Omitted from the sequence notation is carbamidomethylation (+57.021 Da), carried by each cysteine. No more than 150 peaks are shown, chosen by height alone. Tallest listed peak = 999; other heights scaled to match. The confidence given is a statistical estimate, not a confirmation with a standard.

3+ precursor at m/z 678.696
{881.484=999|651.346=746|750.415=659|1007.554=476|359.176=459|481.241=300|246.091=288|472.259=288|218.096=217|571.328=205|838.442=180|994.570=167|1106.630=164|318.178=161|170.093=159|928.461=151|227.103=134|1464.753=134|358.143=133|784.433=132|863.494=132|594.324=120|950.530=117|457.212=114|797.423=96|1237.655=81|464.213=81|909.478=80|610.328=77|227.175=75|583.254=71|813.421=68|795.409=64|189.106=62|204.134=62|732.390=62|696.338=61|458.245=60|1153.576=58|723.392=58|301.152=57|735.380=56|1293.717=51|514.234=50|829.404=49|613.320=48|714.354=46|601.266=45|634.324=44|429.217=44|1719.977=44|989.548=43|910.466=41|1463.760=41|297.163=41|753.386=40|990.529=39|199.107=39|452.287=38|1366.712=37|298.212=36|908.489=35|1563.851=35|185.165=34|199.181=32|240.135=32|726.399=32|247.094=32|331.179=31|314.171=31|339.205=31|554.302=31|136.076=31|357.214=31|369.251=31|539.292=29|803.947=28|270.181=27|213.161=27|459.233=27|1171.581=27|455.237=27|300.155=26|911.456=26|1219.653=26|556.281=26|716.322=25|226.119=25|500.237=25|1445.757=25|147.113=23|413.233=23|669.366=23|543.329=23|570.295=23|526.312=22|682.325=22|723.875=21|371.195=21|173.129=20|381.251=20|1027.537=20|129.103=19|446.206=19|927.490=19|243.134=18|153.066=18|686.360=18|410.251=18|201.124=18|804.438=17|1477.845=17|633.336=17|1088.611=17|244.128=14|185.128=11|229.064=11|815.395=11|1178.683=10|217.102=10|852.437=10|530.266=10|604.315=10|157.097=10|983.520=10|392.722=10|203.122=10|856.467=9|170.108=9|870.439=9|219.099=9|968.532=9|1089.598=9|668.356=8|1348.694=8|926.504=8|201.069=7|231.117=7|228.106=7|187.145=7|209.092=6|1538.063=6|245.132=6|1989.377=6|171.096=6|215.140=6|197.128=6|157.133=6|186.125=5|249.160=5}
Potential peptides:
1) NMIIVPEMVGSIVGIYNGK, 99%
Modified residues: none; Elemental formula: C91H152N22O26S2; Explained intensity: 63%; Species: Spodoptera frugiperda; Neutral mass: 2033.066 Da; Order taken from the database: N1-M2
Annotated peaks:
m/z 147.113: y1 +K
m/z 204.134: y2 +G
m/z 318.178: y3 +N
m/z 481.241: y4 +Y
m/z 594.324: y5 +I
m/z 651.346: y6 +G
m/z 750.415: y7 +V
m/z 863.494: y8 +I
m/z 950.530: y9 +S
m/z 1007.554: y10 +G
m/z 1106.630: y11 +V
m/z 1237.655: y12 +M
m/z 1366.712: y13 +E
m/z 1463.760: y14 +P
m/z 246.091: b2 +NM
m/z 359.176: b3 +I
m/z 472.259: b4 +I
m/z 571.328: b5 +V
m/z 797.423: b7 +PE
m/z 928.461: b8 +M
m/z 1027.537: b9 +V
m/z 1171.581: b11 +GS
m/z 129.103: y1-H2O
m/z 186.125: y2-H2O
m/z 301.152: y3-NH3
m/z 464.213: y4-NH3
m/z 634.324: y6-NH3
m/z 989.548: y10-H2O
m/z 990.529: y10-NH3
m/z 1088.611: y11-H2O
m/z 1089.598: y11-NH3
m/z 1219.653: y12-H2O
m/z 610.328: y12-H2O^2+
m/z 1348.694: y13-H2O
m/z 1445.757: y14-H2O
m/z 723.875: y14-NH3^2+
m/z 229.064: b2-NH3
m/z 455.237: b4-NH3
m/z 554.302: b5-NH3
m/z 1153.576: b11-H2O
m/z 218.096: a2
m/z 331.179: a3
m/z 543.329: a5
m/z 157.097: internal VG
m/z 173.129: internal SI-CO
m/z 185.165: internal IV-CO
m/z 197.128: internal VP
m/z 199.107: internal PE-CO
m/z 199.181: internal II-CO
m/z 201.124: internal SI
m/z 203.122: internal MV-CO
m/z 209.092: internal PE-H2O
m/z 213.161: internal IV
m/z 226.119: internal VGS-H2O
m/z 227.103: internal PE
m/z 227.175: internal II
m/z 231.117: internal MV
m/z 244.128: internal VGS
m/z 245.132: internal MI
m/z 270.181: internal IVG
m/z 357.214: internal VGSI
m/z 358.143: internal PEM
m/z 457.212: internal VPEM
m/z 514.234: internal PEMVG
m/z 601.266: internal PEMVGS
m/z 136.076: Imm-Y
m/z 219.099: a2 iso1
m/z 228.106: internal PE iso1
m/z 247.094: b2 iso1

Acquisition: The study's record names Spodoptera frugiperda and Trichoplusia ni. Recorded for this sample: strain: High Five; material: cells; extract: tryptic peptides, high pH reversed-phase prefractionated; method: MaxQuant Andromeda peak list, HCD FTMS. Digestion protease: trypsin. Where isotope peaks gave a fragment's charge, it was converted to its singly charged m/z.